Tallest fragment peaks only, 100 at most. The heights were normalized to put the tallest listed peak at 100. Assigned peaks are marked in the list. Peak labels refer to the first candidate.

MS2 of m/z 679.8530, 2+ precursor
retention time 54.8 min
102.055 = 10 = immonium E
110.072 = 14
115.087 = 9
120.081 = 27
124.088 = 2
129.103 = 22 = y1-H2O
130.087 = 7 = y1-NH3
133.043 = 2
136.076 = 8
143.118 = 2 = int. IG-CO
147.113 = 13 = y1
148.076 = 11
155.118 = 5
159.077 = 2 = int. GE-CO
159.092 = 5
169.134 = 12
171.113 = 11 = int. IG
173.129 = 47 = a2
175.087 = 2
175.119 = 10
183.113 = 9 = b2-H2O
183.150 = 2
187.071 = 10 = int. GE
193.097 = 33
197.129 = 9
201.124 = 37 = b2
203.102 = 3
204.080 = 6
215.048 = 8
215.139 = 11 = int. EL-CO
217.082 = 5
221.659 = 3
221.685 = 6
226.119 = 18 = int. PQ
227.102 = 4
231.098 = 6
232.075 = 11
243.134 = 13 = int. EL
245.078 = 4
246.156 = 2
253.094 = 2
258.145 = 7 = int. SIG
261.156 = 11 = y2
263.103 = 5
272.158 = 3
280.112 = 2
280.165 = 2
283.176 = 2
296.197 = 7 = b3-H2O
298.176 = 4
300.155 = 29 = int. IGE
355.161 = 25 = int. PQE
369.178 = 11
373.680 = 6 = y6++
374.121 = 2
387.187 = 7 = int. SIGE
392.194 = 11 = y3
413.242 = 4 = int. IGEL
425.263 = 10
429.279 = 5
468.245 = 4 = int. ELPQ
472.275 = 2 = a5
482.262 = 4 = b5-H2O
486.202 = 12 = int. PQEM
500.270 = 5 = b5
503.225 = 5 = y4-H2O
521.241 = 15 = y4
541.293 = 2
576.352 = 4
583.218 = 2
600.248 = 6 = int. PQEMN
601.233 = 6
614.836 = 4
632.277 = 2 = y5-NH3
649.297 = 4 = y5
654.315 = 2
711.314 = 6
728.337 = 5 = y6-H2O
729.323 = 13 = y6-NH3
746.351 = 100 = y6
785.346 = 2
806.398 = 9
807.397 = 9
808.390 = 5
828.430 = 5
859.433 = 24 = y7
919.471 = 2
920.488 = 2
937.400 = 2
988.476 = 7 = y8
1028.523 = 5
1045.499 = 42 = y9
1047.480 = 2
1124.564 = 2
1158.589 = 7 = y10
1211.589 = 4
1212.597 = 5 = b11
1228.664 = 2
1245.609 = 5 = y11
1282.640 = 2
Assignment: LSIGELPQEMNK
Probability: 99%
Elemental formula: C58H99N15O20S
Calculated monoisotopic mass: 1357.6912 Da
Mass error: +0.2 ppm
Protein match: Microsomal triglyceride transfer protein large subunit (MTTP, P55157)
Organism: Homo sapiens
Stretches of unproven order: none

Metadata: The sample material stems from Homo sapiens. Conditions of this sample: material: liver tissue; method: LC-MS/MS, Q Exactive HF. Ion dissociation was performed by HCD.